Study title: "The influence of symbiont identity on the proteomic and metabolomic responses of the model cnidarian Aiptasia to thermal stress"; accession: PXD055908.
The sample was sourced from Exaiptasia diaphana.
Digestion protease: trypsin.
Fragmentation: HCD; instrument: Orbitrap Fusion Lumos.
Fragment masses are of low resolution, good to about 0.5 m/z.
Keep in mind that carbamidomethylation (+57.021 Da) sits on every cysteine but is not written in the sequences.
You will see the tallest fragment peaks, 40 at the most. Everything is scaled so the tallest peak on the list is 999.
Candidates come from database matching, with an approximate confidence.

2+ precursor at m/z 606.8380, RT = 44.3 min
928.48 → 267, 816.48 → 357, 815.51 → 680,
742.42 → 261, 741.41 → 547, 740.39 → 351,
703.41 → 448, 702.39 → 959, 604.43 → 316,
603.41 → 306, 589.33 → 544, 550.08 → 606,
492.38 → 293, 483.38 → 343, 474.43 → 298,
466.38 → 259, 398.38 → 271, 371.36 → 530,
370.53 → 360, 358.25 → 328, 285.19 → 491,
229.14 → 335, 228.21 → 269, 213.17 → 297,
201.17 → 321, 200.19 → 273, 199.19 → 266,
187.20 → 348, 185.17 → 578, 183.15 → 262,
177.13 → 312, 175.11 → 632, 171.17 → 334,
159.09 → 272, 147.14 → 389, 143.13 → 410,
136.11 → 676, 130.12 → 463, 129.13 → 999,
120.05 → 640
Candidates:
1) GLNLLIQNDGR - 99%
Formula: C51H89N17O17
Theoretical neutral mass: 1211.6622 Da
Measured neutral mass: 1211.661 Da
Order not fixed by the main ion series: G1-L2, Q7-G10
Labelled peaks: 143.13 (a2), 171.17 (b2), 175.11 (y1), 285.19 (b3), 398.38 (b4), 589.33 (y5), 702.39 (y6), 703.41 (y6 M+1), 815.51 (y7), 816.48 (y7 M+1), 928.48 (y8)